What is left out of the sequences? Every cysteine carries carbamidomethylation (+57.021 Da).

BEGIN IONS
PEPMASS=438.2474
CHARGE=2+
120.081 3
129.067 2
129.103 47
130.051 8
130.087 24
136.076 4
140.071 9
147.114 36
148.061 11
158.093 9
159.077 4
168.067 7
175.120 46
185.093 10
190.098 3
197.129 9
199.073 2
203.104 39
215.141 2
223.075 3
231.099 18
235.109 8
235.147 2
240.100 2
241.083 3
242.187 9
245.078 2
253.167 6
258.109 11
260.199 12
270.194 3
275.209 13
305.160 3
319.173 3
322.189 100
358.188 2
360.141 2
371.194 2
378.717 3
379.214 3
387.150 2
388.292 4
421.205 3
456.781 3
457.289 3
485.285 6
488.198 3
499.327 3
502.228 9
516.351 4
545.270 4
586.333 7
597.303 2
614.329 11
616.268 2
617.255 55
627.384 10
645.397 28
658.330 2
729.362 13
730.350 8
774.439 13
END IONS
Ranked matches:
* TEEQLKK	99%
Mods: none
Molecular formula: C37H66N10O14
Monoisotopic mass: 874.4760 Da
Share of listed intensity explained: 37%
Observed mass: 874.480 Da
Order taken from the database: none
Marked peaks: 129.103 is y1-H2O+, 130.087 is y1-NH3+, 147.114 is y1+, 203.104 is a2+, 231.099 is b2+, 275.209 is y2+, 360.141 is b3+, 371.194 is internal-EQL, 378.717 is y6-H2O++, 379.214 is y6-NH3++, 387.150 is internal-EEQ, 388.292 is y3+, 488.198 is b4+, 499.327 is y4-NH3+, 516.351 is y4+, 627.384 is y5-H2O+, 645.397 is y5+, 774.439 is y6+

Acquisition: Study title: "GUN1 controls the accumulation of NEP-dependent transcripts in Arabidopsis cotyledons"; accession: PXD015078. In terms of species, the sample is from Arabidopsis thaliana. The sample: strain: Col-0; genotype: wild type; material: seedlings (cotyledons); treatment: lincomycin; time: 6 days after sowing; extract: soluble protein fraction. Protein cleavage by trypsin. The measurements were made on Q Exactive.